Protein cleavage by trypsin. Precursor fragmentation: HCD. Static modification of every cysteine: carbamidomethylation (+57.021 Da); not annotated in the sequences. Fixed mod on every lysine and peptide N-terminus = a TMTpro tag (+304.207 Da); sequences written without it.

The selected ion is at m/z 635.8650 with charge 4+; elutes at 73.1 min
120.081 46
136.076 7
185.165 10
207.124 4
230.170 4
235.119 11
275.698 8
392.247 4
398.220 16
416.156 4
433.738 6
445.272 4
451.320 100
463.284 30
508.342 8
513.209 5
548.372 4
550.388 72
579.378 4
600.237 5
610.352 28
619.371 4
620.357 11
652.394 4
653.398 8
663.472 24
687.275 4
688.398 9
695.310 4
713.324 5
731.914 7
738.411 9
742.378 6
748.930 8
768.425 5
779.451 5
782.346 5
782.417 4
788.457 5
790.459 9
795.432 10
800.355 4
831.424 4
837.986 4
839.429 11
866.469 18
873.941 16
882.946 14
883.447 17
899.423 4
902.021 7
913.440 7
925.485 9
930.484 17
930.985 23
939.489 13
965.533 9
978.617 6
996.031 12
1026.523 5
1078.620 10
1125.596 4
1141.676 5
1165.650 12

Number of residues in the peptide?
The peptide has 18 residues.

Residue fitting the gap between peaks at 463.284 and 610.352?
Subtraction gives 147.068, which matches the residue mass of phenylalanine (F) (147.068).

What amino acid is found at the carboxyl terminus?
Lysine, i.e. K.

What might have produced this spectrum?
SAFQGAVISPHYDSLLVK [99%]

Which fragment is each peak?
m/z 451.32: y1
m/z 550.39: y2
m/z 275.70: y2++
m/z 663.47: y3
m/z 978.62: y6
m/z 1141.68: y7
m/z 688.40: y9++
m/z 731.91: y10++
m/z 788.46: y11++
m/z 837.99: y12++
m/z 902.02: y14++
m/z 392.25: b1
m/z 463.28: b2
m/z 610.35: b3
m/z 738.41: b4
m/z 795.43: b5
m/z 866.47: b6
m/z 965.53: b7
m/z 1078.62: b8
m/z 1165.65: b9
m/z 839.43: b13++
m/z 882.95: b14++
m/z 939.49: b15++
m/z 996.03: b16++
m/z 779.45: y11-H2O++
m/z 445.27: b2-H2O
m/z 873.94: b14-H2O++
m/z 930.48: b15-H2O++
m/z 207.12: internal PH-CO
m/z 235.12: internal PH
m/z 416.16: internal HYD
m/z 513.21: internal PHYD
m/z 600.24: internal PHYDS
m/z 713.32: internal PHYDSL
m/z 120.08: Imm-F
m/z 136.08: Imm-Y
m/z 883.45: b14++ 13C
m/z 930.99: b15-H2O++ 13C

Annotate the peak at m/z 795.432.
The peak at m/z 795.432 is assigned to b5, which represents the first 5 residues (SAFQG), charge 1+.